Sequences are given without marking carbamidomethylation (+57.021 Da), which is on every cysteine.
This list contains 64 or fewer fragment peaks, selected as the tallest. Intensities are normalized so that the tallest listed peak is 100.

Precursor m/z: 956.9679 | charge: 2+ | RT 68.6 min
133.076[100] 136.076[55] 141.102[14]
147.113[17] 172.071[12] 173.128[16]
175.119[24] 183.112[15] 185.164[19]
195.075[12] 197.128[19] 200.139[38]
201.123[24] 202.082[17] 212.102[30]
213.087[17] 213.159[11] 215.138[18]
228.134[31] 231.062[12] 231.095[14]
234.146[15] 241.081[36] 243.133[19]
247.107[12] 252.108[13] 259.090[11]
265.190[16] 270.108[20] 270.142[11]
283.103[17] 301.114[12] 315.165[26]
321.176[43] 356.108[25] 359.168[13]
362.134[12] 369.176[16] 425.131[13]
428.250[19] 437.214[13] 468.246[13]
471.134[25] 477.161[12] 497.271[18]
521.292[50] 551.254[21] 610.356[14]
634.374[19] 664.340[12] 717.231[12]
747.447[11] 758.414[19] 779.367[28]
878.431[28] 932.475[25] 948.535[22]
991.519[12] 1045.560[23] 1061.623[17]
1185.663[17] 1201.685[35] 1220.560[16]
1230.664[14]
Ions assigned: 136.076 -> Y immonium | 147.113 -> y1 | 231.095 -> a2 | 234.146 -> y2 | 241.081 -> b2-H2O | 259.090 -> b2 | 315.165 -> LSN internal | 321.176 -> y3 | 356.108 -> b3-H2O | 428.250 -> LSNL internal | 471.134 -> b4-H2O | 521.292 -> y5 | 634.374 -> y6 | 747.447 -> y7 | 948.535 -> y9 | 1061.623 -> y10
Peptide call: EEDDYTVLSNLISISSK
Confidence in the match: 90%
Other contenders: none
Molecular formula: C82H133N19O33 | Monoisotopic mass: 1911.9313 Da | Precursor error: -5.3 ppm | Bonds covered: 9 of 16 | Observed mass: 1911.921 Da | Residues whose order the peaks leave open: D3-V7, S9-N10, S13-I14

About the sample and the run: For digestion, trypsin was used. Fragmentation by HCD.